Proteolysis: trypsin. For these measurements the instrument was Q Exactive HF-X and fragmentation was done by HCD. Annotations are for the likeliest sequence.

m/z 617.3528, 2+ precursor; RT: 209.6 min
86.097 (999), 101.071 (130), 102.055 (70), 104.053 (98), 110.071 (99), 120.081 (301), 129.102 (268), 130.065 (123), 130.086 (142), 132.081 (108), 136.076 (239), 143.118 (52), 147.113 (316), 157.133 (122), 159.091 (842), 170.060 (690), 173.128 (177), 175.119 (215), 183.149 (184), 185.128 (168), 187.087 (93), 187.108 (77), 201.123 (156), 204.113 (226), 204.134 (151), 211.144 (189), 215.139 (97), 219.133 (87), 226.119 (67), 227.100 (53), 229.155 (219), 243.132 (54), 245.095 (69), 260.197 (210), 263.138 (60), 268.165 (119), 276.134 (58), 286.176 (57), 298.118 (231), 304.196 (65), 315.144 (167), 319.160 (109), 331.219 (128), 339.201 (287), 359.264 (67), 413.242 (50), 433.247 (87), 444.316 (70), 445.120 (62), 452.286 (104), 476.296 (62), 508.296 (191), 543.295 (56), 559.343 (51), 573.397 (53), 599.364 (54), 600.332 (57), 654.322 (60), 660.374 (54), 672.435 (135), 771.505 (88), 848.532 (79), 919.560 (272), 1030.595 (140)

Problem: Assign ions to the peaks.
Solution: 147.113 (y1), 260.197 (y2), 359.264 (y3), 573.397 (y5), 919.560 (y8), 315.144 (b2), 129.102 (y1-H2O), 130.086 (y1-NH3), 1030.595 (y9-NH3), 298.118 (b2-NH3), 86.097 (imm. L/I), 101.071 (imm. Q), 120.081 (imm. F), 159.091 (imm. W)

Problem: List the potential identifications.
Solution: WQAFQTLVLK
How sure: 0.99

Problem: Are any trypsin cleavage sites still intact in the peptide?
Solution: No.

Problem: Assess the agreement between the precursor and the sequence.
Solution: Calculation gives m/z 617.3531, hence an error of -0.6 ppm.

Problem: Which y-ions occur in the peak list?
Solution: y1, y2, y3, y5 and y8.